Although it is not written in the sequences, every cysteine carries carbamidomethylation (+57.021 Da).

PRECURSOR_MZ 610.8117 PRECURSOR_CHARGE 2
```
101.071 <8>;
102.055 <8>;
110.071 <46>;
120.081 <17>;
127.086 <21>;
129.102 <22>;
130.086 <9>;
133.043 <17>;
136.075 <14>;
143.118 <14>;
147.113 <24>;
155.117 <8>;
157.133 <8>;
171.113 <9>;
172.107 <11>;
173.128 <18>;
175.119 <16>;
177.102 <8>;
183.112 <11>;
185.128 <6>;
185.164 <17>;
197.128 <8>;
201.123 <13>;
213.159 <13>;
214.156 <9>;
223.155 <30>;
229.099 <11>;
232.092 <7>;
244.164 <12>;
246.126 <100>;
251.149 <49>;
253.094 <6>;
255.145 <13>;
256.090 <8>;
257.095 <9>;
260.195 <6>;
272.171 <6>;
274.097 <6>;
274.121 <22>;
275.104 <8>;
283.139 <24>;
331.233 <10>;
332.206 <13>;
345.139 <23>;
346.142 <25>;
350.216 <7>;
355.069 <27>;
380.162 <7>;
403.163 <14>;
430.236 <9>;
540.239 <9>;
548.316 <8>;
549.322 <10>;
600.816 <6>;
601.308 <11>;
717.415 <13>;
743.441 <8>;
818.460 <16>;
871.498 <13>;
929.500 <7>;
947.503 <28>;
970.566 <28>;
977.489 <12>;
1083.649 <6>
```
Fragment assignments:
147.11 y(1) +K
260.20 y(2) +I
331.23 y(3) +A
717.42 y(7)
818.46 y(8) +T
947.50 y(9) +E
274.12 b(2) +CL
403.16 b(3) +E
129.10 y(1)-H2O
130.09 y(1)-NH3
929.50 y(9)-H2O
133.04 a(1)
246.13 a(2)
102.06 immonium E
Candidates:
1) CLETGETVAIK (0.99)
Error: -2.4 ppm

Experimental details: Sampled organism(s): Arabidopsis thaliana. Sample conditions: material: anthers; time: flower stage 12-15; genotype: wild type; extract: anti-FLAG immunoprecipitation. Enzymatic digestion was performed using trypsin. How were the spectra acquired? On LTQ, using HCD.